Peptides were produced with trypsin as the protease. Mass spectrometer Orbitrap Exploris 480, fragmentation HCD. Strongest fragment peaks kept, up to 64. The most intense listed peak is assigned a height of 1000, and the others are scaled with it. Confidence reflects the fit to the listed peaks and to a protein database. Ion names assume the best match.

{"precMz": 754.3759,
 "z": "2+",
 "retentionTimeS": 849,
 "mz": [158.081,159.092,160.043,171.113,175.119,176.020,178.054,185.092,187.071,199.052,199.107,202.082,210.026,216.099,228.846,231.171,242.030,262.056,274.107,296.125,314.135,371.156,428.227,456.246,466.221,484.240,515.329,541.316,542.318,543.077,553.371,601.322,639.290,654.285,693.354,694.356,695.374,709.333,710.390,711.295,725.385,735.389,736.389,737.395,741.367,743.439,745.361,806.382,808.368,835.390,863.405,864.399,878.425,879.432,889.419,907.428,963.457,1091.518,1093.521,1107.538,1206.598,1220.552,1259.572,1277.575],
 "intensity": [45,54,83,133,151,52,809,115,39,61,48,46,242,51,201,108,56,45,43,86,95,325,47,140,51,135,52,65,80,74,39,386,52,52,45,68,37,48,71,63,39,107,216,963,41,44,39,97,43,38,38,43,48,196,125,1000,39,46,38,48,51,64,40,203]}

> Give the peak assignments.
| m/z | ion |
|---|---|
| 231.171 | y2 |
| 601.322 | y6 |
| 199.107 | b2 |
| 654.285 | b7 |
| 711.295 | b8 |
| 808.368 | b9 |
| 907.428 | b10 |
| 1091.518 | b12 |
| 1220.552 | b13 |
| 1277.575 | b14 |
| 639.290 | b14^2+ |
| 889.419 | b10-H2O |
| 1259.572 | b14-H2O |
| 171.113 | a2 |
| 879.432 | a10 |
| 745.361 | parent-H2O^2+ |
| 296.125 | internal-PSQ[+0.9840]-H2O |
| 314.135 | internal-PSQ[+0.9840] |
| 371.156 | internal-PSQ[+0.9840]G |
| 484.240 | internal-PSQ[+0.9840]GL |

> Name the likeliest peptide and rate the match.
TPSGSHSGPVPSQ[+0.9840]GLV
Conf.: confident

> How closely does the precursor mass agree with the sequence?
Theoretical m/z 754.3730; mass error +3.9 ppm.

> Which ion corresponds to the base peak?
The peak at m/z 907.428 comes from b10, that is, the first 10 residues (TPSGSHSGPV), charge 1+.

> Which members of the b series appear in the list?
b2, b7, b8, b9, b10, b12, b13 and b14.

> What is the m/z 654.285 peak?
The peak at m/z 654.285 is assigned to b7, which represents the first 7 residues (TPSGSHS), charge 1+.